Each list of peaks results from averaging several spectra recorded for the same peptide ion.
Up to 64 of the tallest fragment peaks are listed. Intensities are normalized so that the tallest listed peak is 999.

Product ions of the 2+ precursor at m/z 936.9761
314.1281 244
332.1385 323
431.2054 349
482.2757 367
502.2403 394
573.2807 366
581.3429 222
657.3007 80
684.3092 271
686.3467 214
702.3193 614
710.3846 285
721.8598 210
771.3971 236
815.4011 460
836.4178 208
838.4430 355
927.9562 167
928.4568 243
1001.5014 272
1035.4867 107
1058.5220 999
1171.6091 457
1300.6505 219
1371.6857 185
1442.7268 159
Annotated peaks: y9 1058.5220, b7 702.3193, b8 815.4011, y10 1171.6091, b5 502.2403, y4 482.2757, b6 573.2807, y7 838.4430, b4 431.2054, b3 332.1385, y6 710.3846, y8 1001.5014, b7-H2O 684.3092, b3-H2O 314.1281, parent-NH3++ 928.4568, y14++ 771.3971, y5 581.3429, y11 1300.6505, y12++ 686.3467, y13++ 721.8598, y12 1371.6857, parent-H2O++ 927.9562, y13 1442.7268, b10 1035.4867
Plausible peptides:
  TTEVAAELGYQEVGHIR [99%]
Molecular formula: C81H129N23O28
Theoretical neutral mass: 1871.9377 Da
Explained intensity: 96%

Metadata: Sample species: Zea mays. Peptide fragmentation: CID.